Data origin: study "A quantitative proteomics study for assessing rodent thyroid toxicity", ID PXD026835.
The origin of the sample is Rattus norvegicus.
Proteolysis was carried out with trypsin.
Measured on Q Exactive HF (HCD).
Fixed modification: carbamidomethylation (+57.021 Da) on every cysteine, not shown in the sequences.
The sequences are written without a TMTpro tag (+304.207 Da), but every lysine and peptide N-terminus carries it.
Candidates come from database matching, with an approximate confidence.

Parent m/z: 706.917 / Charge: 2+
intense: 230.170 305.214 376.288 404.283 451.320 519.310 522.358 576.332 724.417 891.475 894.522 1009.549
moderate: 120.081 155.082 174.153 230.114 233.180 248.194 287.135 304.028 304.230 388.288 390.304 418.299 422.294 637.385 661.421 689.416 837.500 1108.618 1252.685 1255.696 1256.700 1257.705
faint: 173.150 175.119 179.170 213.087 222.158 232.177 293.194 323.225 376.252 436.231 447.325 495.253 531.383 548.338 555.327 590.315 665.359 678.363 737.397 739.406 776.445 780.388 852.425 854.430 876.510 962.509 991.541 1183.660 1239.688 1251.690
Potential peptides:
1) VN(+0.98)GISDAK (prob. 99%)
PTMs: deamidation on N2
Molecular formula: C49[13C]14H107N11[15N]4O20
Share of listed intensity explained: 65%
Bonds covered: 7 of 7
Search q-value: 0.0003
Source protein: Kynurenine/alpha-aminoadipate aminotransferase, mitochondrial (Aadat, Q64602)
Position in protein: 360-367
Measured neutral mass: 1411.819 Da
Fragment assignments: cleaved tag 305.214, a(1) 376.288, b(1) 404.283, y(1) 451.320, b(2) 519.310, y(2) 522.358, a(3) 548.338, b(3) 576.332, y(3) 637.385, a(4) 661.421, b(4) 689.416, y(4) 724.417, b(5) 776.445, y(5) 837.500, y(6)-H2O 876.510, b(6) 891.475, y(6) 894.522, b(7) 962.509, y(7)-H2O 991.541, y(7) 1009.549